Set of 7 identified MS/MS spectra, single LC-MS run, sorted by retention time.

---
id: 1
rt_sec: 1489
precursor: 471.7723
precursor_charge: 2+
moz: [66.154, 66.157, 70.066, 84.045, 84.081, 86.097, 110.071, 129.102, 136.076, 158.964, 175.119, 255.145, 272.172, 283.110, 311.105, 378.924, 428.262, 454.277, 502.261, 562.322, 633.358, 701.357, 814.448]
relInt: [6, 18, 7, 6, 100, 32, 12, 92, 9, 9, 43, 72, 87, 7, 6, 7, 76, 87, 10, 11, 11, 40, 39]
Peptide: KLAQTEPR
Confidence in the match: 99%
Also possible: none
PTMs: none | Molecular formula: C40H71N13O13 | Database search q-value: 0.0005 | Taxon: Saccharomyces cerevisiae
Fragment annotation: 84.081: immonium K-NH3 | 272.172: y2 | 255.145: y2-NH3 | 175.119: y1 | 701.357: y6 | 814.448: y7 | 86.097: immonium L/I | 502.261: y4 | 70.066: immonium P | 84.045: immonium E-H2O

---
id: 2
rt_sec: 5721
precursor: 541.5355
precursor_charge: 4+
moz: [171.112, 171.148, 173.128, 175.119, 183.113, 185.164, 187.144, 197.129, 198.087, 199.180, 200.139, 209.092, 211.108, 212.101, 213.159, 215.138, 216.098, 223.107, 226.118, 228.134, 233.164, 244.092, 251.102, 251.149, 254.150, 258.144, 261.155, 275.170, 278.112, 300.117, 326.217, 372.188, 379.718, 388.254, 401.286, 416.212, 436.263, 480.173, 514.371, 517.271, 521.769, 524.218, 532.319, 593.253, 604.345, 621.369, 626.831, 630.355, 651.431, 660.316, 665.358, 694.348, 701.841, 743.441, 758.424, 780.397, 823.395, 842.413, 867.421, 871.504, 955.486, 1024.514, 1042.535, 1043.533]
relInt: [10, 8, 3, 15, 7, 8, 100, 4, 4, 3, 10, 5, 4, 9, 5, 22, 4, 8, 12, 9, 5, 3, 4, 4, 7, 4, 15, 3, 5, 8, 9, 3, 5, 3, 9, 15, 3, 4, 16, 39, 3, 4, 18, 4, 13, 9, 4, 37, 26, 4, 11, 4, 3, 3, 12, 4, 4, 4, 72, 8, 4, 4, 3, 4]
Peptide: YKGHLENISYNTLIGAQNK
Confidence in the match: 90%
Also possible: none
PTMs: none | Molecular formula: C96H151N27O30 | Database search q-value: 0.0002 | Taxon: Saccharomyces cerevisiae
Fragment annotation: 517.271: y5 | 630.355: y6 | 261.155: y2 | 660.316: b11 2+ | 842.413: b7 | 1024.514: b9-H2O | 1043.533: b9 isotope | 955.486: b8 | 743.441: y7 | 701.841: b12-H2O 2+ | 1042.535: b9 | 372.188: y3-NH3 | 521.769: b9 2+

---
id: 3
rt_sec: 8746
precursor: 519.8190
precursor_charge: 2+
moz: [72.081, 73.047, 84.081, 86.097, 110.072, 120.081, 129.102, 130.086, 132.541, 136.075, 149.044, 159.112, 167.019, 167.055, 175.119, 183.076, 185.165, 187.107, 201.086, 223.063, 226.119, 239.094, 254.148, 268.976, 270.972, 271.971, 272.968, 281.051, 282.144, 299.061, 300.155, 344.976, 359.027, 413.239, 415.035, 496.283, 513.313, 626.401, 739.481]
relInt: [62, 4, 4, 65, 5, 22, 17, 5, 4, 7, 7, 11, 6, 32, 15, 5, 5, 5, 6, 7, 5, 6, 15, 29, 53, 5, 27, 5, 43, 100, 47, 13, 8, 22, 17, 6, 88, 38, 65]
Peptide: (ac)-ASVLLPQLR
Confidence in the match: 99%
Also possible: none
PTMs: acetylation on the N-terminus | Molecular formula: C47H83N13O13 | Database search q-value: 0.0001 | Taxon: Saccharomyces cerevisiae
Fragment annotation: 513.313: y4 | 86.097: immonium L/I | 739.481: y6 | 72.081: immonium V | 300.155: b3 | 282.144: b3-H2O | 626.401: y5 | 413.239: b4 | 175.119: y1 | 159.112: internal-SV-CO | 201.086: b2 | 496.283: y4-NH3 | 187.107: internal-SV | 183.076: b2-H2O | 226.119: internal-PQ

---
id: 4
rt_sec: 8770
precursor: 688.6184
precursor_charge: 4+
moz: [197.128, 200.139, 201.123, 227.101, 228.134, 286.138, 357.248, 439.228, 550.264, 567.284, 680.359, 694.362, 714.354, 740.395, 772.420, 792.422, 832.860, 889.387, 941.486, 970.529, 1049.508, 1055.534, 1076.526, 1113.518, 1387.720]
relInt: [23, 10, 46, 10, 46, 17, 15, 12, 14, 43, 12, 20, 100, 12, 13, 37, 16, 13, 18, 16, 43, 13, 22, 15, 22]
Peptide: LPLHDKETPEGAVPVINNLFQTYR
Confidence in the match: 90%
Also possible: none
PTMs: none | Molecular formula: C125H195N33O37 | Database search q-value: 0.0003 | Taxon: Saccharomyces cerevisiae
Fragment annotation: 714.354: y5 | 228.134: internal-IN | 567.284: y4 | 792.422: b15 2+ | 197.128: internal-VP | 1387.720: b13 | 694.362: b13 2+ | 941.486: y7 | 550.264: y4-NH3 | 1055.534: y8 | 439.228: y3 | 200.139: internal-IN-CO | 227.101: internal-PE

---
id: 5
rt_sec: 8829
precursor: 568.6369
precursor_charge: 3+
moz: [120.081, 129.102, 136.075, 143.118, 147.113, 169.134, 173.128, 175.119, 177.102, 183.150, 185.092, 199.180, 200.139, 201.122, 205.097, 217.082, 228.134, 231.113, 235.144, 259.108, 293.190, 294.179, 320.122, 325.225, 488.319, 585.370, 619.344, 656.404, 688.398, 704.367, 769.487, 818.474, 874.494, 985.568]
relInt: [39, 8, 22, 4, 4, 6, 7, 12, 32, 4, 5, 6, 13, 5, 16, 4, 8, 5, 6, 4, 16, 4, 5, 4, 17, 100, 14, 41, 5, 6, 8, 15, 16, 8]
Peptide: GFETNGLSEIAPSILR
Confidence in the match: 90%
Also possible: none
PTMs: none | Molecular formula: C75H122N20O25 | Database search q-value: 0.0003 | Taxon: Saccharomyces cerevisiae
Fragment annotation: 585.370: y5 | 656.404: y6 | 120.081: immonium F | 177.102: a2 | 488.319: y4 | 205.097: b2 | 293.190: y5 2+ | 175.119: y1 | 985.568: y9 | 769.487: y7 | 173.128: internal-LS-CO | 185.092: internal-PS | 201.122: internal-LS | 217.082: internal-SE

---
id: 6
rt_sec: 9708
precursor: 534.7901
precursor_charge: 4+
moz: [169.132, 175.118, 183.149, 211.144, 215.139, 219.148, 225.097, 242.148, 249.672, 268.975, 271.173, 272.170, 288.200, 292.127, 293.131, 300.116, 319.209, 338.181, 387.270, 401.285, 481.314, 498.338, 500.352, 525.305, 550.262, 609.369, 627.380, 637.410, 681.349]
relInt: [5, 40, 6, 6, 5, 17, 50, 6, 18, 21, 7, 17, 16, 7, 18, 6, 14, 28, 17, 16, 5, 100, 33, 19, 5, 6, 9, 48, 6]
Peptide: SHIVDEDKLLDMLEPLLR
Confidence in the match: 90%
Also possible: none
PTMs: none | Molecular formula: C94H158N24O30S | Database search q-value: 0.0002 | Taxon: Saccharomyces cerevisiae
Fragment annotation: 498.338: y4 | 225.097: b2 | 175.118: y1 | 338.181: b3 | 249.672: y4 2+ | 288.200: y2 | 401.285: y3 | 627.380: y5 | 271.173: y2-NH3 | 609.369: y5-H2O | 183.149: internal-PL-CO | 211.144: internal-PL | 481.314: y4-NH3

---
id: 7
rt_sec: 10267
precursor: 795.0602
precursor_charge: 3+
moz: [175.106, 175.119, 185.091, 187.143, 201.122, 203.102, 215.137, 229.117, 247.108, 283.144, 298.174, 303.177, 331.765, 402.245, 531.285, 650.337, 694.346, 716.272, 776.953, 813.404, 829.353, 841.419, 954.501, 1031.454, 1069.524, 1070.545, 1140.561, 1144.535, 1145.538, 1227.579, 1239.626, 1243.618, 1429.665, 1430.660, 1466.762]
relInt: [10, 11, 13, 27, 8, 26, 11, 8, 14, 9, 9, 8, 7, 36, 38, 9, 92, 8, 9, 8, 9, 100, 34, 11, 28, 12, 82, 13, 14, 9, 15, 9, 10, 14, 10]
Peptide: TTLDYWHNLVADLFYEVQR
Confidence in the match: 99%
Also possible: none
PTMs: none | Molecular formula: C111H159N27O32 | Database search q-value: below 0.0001 | Taxon: Saccharomyces cerevisiae
Fragment annotation: 841.419: y6 | 694.346: y5 | 1140.561: y9 | 531.285: y4 | 402.245: y3 | 954.501: y7 | 1069.524: y8 | 187.143: internal-TL-CO | 203.102: b2 | 1239.626: y10 | 1145.538: b9 isotope | 1430.660: b12 isotope | 185.091: b2-H2O | 1144.535: b9 | 175.119: y1 | 215.137: internal-TL | 1031.454: b8 | 175.106: a2 | 1466.762: y12 | 1429.665: b12 | 1243.618: b10 | 298.174: b3-H2O | 229.117: internal-LD | 201.122: internal-LD-CO | 303.177: y2

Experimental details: Sampled organism(s): Saccharomyces cerevisiae. Sample conditions: material: whole cell lysate, affinity pulldown eluate; medium: YPD; time: mid-exponential phase. Digestion enzyme: trypsin. Tandem mass spectra were obtained on Q Exactive.